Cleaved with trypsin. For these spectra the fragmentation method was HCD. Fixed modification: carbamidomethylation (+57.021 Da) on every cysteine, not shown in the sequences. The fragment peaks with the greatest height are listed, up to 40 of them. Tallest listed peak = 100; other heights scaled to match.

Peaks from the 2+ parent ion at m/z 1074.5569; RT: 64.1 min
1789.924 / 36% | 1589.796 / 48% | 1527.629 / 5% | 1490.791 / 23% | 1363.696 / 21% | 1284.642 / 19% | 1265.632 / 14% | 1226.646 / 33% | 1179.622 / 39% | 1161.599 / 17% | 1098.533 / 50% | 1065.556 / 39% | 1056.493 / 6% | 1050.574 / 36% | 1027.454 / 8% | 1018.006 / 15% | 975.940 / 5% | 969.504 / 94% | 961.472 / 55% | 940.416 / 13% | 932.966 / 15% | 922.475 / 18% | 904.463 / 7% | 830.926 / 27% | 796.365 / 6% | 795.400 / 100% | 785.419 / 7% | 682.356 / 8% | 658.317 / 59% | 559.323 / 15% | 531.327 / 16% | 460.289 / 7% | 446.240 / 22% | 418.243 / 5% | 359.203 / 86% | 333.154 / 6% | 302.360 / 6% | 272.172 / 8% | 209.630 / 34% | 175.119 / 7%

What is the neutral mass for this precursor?
Applying (m/z − 1.00728) × 2 yields 2147.099 Da.

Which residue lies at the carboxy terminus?
Arginine (R)

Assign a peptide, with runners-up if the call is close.
1) ILGGFAPEHKEPTLPSDSPR, probability 99%

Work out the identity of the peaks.
y14++ at 795.400, y9 at 969.504, y3 at 359.203, y6 at 658.317, y18++ at 961.472, y10 at 1098.533, y14 at 1589.796, p-H2O++ at 1065.556, b11 at 1179.622, b17 at 1789.924, b10 at 1050.574, y11 at 1226.646, y15++ at 830.926, b14 at 1490.791, y12 at 1363.696, b9 at 922.475, b11-H2O at 1161.599, a6 at 531.327, b6 at 559.323, y17++ at 932.966, y19++ at 1018.006, y2 at 272.172, y12++ at 682.356, y1 at 175.119, y16++ at 904.463, b8 at 785.419, internal-GGFA at 333.154

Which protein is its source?
Non-receptor tyrosine-protein kinase TNK1 (TNK1, Q13470), residues 79 to 98.

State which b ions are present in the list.
b6, b8, b9, b10, b11, b14 and b17.

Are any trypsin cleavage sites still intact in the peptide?
Missed sites: 1, after K10.